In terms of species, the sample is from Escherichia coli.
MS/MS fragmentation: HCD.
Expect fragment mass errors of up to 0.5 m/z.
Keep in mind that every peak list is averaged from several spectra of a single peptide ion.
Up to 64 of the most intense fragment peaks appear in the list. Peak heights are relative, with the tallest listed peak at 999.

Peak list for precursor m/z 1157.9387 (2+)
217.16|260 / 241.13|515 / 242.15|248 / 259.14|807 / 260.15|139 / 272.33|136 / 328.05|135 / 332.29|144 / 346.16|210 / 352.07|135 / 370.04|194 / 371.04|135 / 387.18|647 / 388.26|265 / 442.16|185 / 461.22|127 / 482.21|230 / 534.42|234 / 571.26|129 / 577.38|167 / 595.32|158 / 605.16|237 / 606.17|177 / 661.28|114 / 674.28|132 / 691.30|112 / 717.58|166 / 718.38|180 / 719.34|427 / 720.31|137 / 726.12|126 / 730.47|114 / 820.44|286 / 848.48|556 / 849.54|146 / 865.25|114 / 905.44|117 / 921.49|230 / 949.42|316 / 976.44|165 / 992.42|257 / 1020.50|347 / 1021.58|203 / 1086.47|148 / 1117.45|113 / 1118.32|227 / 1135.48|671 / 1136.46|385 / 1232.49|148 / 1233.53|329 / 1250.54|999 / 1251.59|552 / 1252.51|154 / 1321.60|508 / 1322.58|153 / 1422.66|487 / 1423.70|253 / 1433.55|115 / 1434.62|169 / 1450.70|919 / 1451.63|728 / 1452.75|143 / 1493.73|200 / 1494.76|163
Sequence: RDDFANETADDAEAGDSEEEE [99%]
Molecular formula: C90H131N25O47
Calculated mass: 2313.8629 Da
Intensity explained: 58%
Protein's organism: Escherichia coli
Assigned peaks:
217.16|260 "?" / 241.13|515 "?" / 242.15|248 "?" / 259.14|807 "?" / 260.15|139 "?" / 272.33|136 "?" / 328.05|135 "?" / 332.29|144 "?" / 346.16|210 "?" / 352.07|135 "?" / 370.04|194 "?" / 371.04|135 "?" / 387.18|647 "b3" / 388.26|265 "?" / 442.16|185 "?" / 461.22|127 "?" / 482.21|230 "?" / 534.42|234 "b4" / 571.26|129 "?" / 577.38|167 "a5" / 595.32|158 "?" / 605.16|237 "?" / 606.17|177 "?" / 661.28|114 "b12^2" / 674.28|132 "?" / 691.30|112 "a6" / 717.58|166 "?" / 718.38|180 "?" / 719.34|427 "b6" / 720.31|137 "b6 M+1" / 726.12|126 "?" / 730.47|114 "?" / 820.44|286 "a7" / 848.48|556 "b7" / 849.54|146 "b7 M+1" / 865.25|114 "y8" / 905.44|117 "?" / 921.49|230 "a8" / 949.42|316 "b8" / 976.44|165 "y9-H2O" / 992.42|257 "a9" / 1020.50|347 "b9" / 1021.58|203 "b9 M+1" / 1086.47|148 "?" / 1117.45|113 "b10-H2O" / 1118.32|227 "?" / 1135.48|671 "b10" / 1136.46|385 "b10 M+1" / 1232.49|148 "b11-H2O" / 1233.53|329 "b11-NH3" / 1250.54|999 "b11" / 1251.59|552 "b11 M+1" / 1252.51|154 "?" / 1321.60|508 "b12" / 1322.58|153 "b12 M+1" / 1422.66|487 "?" / 1423.70|253 "?" / 1433.55|115 "b13-NH3" / 1434.62|169 "?" / 1450.70|919 "b13" / 1451.63|728 "b13 M+1" / 1452.75|143 "?" / 1493.73|200 "?" / 1494.76|163 "?"